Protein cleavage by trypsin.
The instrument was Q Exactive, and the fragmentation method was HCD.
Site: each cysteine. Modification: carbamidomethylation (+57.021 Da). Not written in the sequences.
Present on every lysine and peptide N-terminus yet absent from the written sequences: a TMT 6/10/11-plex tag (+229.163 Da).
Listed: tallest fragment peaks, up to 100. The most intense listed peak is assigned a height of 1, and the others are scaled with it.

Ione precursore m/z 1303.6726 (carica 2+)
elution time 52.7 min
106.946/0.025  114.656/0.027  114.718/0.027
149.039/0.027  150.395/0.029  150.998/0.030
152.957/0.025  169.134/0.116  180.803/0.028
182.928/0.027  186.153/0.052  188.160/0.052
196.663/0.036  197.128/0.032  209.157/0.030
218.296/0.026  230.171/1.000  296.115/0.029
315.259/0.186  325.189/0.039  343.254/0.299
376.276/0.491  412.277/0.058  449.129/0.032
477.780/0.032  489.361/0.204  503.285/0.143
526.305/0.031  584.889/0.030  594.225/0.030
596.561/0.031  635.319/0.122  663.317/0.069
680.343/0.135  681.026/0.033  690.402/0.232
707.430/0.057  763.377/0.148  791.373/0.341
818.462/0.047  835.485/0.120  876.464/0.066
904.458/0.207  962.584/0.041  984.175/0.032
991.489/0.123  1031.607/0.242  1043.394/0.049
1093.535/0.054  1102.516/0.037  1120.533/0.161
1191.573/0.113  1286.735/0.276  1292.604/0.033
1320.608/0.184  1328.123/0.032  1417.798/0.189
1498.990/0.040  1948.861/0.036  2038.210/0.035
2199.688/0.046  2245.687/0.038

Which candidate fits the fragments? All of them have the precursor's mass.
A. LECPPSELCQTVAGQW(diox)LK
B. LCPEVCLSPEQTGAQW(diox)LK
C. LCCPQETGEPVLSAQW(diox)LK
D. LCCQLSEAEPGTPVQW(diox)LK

D, sequence LCCQLSEAEPGTPVQW(diox)LK.

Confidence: good
Annotation:
230.171,cleaved tag
376.276,y1
791.373,b4
343.254,b1
1286.735,y9
1031.607,y6
690.402,y3-NH3
904.458,b5
489.361,y2
315.259,a1
1320.608,b9
1120.533,b7
763.377,a4
503.285,b2
991.489,b6
635.319,a3
835.485,y4
169.134,internal-PV-CO
1191.573,b8
663.317,b3
876.464,a5
707.430,y3
818.462,y4-NH3
325.189,internal-PVQ
1102.516,b7-H2O
449.129,internal-CCQ
197.128,internal-PV